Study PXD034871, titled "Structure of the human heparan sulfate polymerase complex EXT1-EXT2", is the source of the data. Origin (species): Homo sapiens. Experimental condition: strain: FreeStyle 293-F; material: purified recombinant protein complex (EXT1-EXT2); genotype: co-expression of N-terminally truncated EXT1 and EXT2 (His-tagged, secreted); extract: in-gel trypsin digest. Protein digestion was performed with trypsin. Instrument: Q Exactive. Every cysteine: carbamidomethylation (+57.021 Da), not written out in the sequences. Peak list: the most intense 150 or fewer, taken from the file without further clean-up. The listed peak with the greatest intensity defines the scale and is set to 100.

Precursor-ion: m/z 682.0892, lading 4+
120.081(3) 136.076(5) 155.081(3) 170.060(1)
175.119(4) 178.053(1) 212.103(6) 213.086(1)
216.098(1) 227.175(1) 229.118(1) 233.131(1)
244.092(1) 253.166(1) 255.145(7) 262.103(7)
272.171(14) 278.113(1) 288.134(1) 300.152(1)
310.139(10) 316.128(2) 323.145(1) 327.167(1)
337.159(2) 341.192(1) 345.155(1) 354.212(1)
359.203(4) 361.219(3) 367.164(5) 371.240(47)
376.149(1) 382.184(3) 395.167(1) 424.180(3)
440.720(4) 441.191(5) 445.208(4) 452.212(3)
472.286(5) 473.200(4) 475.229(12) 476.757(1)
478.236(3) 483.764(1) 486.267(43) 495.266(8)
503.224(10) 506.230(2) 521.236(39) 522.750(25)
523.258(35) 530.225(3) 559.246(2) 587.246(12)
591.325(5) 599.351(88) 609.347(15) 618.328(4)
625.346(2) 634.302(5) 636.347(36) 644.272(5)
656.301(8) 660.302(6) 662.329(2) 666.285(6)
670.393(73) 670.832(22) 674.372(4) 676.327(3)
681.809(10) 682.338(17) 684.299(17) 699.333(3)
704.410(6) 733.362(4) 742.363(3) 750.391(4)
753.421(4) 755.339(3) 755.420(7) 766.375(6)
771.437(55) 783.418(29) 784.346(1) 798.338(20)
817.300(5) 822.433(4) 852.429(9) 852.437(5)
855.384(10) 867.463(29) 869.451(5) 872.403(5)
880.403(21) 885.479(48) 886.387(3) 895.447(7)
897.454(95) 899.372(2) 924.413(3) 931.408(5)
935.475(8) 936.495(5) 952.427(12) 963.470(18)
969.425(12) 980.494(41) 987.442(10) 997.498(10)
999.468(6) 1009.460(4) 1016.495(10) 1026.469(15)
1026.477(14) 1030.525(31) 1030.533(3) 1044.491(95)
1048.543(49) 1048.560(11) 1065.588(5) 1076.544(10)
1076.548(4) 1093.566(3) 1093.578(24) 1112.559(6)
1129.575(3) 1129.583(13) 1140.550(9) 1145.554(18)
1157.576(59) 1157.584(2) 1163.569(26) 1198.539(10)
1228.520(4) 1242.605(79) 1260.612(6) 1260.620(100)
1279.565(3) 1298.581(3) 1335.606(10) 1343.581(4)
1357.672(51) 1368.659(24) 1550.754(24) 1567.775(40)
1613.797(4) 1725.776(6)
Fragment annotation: 175.119 is y1 +R, 272.171 is y2 +P, 371.240 is y3 +V, 486.267 is y4 +D, 599.351 is y5 +L, 670.393 is y6 +A, 771.437 is y7 +T, 885.479 is y8 +N, 1048.543 is y9 +Y, 1163.569 is y10 +D, 1260.620 is y11 +P, 1357.672 is y12 +P, 523.258 is b5, 636.347 is b6 +L, 783.418 is b7 +F, 897.454 is b8 +N, 1044.491 is b9 +M(+15.99), 522.750 is b9 2+, 1157.576 is b10 +L, 733.362 is b14 2+, 255.145 is y2-NH3, 354.212 is y3-NH3, 753.421 is y7-H2O, 867.463 is y8-H2O, 1030.525 is y9-H2O, 1145.554 is y10-H2O, 1242.605 is y11-H2O, 670.832 is y12-NH3 2+, 699.333 is y13-NH3 2+, 1550.754 is y15-H2O, 506.230 is b5-NH3, 440.720 is b8-NH3 2+, 980.494 is b9-CH4SO, 1026.477 is b9-H2O, 1093.578 is b10-CH4SO, 1140.550 is b10-NH3, 676.327 is b13-NH3 2+, 1613.797 is b16-CH4SO, 495.266 is a5, 755.420 is a7, 1016.495 is a9, 1129.583 is a10, 155.081 is int. PG, 212.103 is int. PGG, 213.086 is int. PD, 216.098 is int. TN, 227.175 is int. LL, 229.118 is int. LD, 278.113 is int. YN, 310.139 is int. PPD, 367.164 is int. GPPD, 376.149 is int. PDY, 473.200 is int. PPDY, 521.236 is int. PGGPPD, 587.246 is int. PPDYN, 120.081 is F immonium, 136.076 is Y immonium
Likeliest peptide: GTNHLLFNM(+15.99)LPGGPPDYNTALDVPR, probability 0.99
Modifications: oxidation on M9 | Formula: C121H185N33O37S | Monoisotopic mass: 2724.3330 Da | Matched intensity: 71% | Bond coverage: 18 of 24 | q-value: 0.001 | Protein: Exostosin-2 (EXT2, Q93063) | Observed mass: 2724.328 Da | Residues whose order the peaks leave open: G1-L5, P11-G13